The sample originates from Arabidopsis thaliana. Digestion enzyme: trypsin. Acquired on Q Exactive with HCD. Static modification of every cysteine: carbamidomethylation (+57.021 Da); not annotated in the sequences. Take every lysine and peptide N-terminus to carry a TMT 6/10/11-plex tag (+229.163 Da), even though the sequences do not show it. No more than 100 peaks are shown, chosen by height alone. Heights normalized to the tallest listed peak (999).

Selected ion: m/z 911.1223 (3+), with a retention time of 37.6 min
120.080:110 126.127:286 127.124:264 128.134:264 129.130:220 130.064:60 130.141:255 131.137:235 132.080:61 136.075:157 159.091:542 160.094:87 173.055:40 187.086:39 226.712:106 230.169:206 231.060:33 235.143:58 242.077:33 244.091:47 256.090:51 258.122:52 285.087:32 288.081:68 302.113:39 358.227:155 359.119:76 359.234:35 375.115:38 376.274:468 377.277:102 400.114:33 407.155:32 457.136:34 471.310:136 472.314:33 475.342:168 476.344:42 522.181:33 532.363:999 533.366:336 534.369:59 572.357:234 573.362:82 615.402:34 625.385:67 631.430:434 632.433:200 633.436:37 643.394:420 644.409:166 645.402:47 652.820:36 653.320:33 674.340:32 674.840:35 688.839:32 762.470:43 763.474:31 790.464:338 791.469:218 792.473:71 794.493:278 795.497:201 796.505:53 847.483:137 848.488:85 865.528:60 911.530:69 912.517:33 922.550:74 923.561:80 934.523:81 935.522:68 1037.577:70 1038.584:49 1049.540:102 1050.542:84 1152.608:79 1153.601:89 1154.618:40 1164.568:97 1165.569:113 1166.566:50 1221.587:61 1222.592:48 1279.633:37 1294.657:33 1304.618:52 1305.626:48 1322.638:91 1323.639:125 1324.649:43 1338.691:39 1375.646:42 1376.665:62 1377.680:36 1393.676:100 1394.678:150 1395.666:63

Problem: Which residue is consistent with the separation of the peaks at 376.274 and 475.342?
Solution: Subtraction gives 99.068, which matches the residue mass of valine (V) (99.068).

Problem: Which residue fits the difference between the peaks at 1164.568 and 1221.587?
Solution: The observed gap, 57.019, agrees with the residue mass of glycine (G), 57.021.

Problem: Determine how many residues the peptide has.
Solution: Peptide length = 22 residues.

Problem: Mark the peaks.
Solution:
- 376.274: y1
- 475.342: y2
- 532.363: y3
- 631.430: y4
- 794.493: y5
- 865.528: y6
- 922.550: y7
- 1037.577: y8
- 1152.608: y9
- 1338.691: y10
- 358.227: b1
- 471.310: b2
- 572.357: b3
- 643.394: b4
- 790.464: b5
- 847.483: b6
- 934.523: b7
- 1049.540: b8
- 1164.568: b9
- 1221.587: b10
- 1322.638: b11
- 1393.676: b12
- 625.385: b4-H2O
- 1304.618: b11-H2O
- 615.402: a4
- 762.470: a5
- 1294.657: a11
- 173.055: int(DG)
- 231.060: int(DD)
- 244.091: int(DGA)
- 258.122: int(AW)
- 288.081: int(DDG)
- 302.113: int(WD)
- 359.119: int(DDGA)
- 375.115: int(GSDD)
- 407.155: int(FGSD)
- 120.080: Imm-F
- 136.075: Imm-Y
- 159.091: Imm-W
- 230.169: tag ion
- 126.127: tag reporter
- 127.124: tag reporter
- 128.134: tag reporter
- 129.130: tag reporter
- 130.141: tag reporter
- 131.137: tag reporter
- 160.094: Imm-W iso1
- 359.234: b1 iso1
- 377.277: y1 iso1
- 472.314: b2 iso1
- 476.344: y2 iso1
- 533.366: y3 iso1
- 534.369: y3 iso2
- 573.362: b3 iso1
- 632.433: y4 iso1
- 633.436: y4 iso2
- 763.474: a5 iso1
- 791.469: b5 iso1
- 792.473: b5 iso2
- 795.497: y5 iso1
- 796.505: y5 iso2
- 848.488: b6 iso1
- 923.561: y7 iso1
- 935.522: b7 iso1
- 1038.584: y8 iso1
- 1050.542: b8 iso1
- 1153.601: y9 iso1
- 1154.618: y9 iso2
- 1165.569: b9 iso1
- 1166.566: b9 iso2
- 1222.592: b10 iso1
- 1305.626: b11-H2O iso1
- 1323.639: b11 iso1
- 1324.649: b11 iso2
- 1394.678: b12 iso1
- 1395.666: b12 iso2

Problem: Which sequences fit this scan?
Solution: QLTAFGSDDGTAWDDGAYVGVK (almost certain)

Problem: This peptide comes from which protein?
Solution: PBPI (AXX17_At3g17280, A0A178V9Y9), residues 154 to 175; the same sequence is also encoded elsewhere (other genes: 2).